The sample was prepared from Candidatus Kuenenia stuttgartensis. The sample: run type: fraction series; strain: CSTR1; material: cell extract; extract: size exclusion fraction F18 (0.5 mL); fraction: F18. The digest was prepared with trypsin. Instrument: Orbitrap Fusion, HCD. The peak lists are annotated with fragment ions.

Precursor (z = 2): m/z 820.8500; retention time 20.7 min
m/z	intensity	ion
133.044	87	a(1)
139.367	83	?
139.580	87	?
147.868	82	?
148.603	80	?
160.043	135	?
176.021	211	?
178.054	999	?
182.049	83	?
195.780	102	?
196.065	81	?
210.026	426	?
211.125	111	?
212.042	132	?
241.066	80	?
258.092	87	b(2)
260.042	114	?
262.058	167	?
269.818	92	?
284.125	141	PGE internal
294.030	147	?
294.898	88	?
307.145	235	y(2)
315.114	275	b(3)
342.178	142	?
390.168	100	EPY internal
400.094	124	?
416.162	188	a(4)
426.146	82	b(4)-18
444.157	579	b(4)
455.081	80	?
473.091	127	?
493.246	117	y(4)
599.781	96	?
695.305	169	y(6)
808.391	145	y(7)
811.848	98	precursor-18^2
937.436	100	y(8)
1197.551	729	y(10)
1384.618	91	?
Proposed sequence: C[Carbamidomethyl]PGEPYEISDSVC[Carbamidomethyl]K
Certainty: secure
Modified residues: carbamidomethylation on C1 and carbamidomethylation on C13
Chemical formula: C68H105N17O26S2
Monoisotopic mass: 1639.6858 Da
Precursor error: -0.2 ppm
Intensity explained: 44%
Cleavages seen: 8 of 13
Protein match: Phosphomannomutase (MANB, Q1Q013)
Position in protein: 10-23
Neutral mass: 1639.685 Da
Order not fixed by the main ion series: C1-P2, P5-Y6, S9-D10, S11-V12, C13-K14